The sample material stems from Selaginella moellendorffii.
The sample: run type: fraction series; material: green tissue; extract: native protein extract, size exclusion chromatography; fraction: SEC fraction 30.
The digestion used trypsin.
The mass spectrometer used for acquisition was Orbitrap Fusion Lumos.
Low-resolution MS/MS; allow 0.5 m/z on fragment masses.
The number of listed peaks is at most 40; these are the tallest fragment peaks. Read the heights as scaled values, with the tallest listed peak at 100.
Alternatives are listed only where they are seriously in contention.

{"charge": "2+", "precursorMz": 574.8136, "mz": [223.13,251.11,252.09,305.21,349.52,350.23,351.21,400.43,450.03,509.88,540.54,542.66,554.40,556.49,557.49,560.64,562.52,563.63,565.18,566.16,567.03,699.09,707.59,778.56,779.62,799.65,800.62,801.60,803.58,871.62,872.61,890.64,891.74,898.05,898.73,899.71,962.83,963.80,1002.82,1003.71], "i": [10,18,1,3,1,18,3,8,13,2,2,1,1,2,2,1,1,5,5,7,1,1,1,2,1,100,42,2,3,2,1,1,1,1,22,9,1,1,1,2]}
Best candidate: SYVPEEAILK, probability 90%
Modifications: none
Chemical formula: C53H85N11O17
Monoisotopic mass: 1147.6125 Da
Mass error: +0.1 ppm
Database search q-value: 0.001
Neutral mass: 1147.613 Da
Order not fixed by the main ion series: S1-Y2, P4-K10
Peaks accounted for: y7 799.65, y7 iso1 800.62, y8 898.73, b3 350.23, b2 251.11, y8^2 450.03, a2 223.13, y8 iso1 899.71, y7^2 400.43, p-H2O^2 566.16, b3 iso1 351.21, b8-H2O 871.62, y5-NH3 556.49, b8-H2O iso1 872.61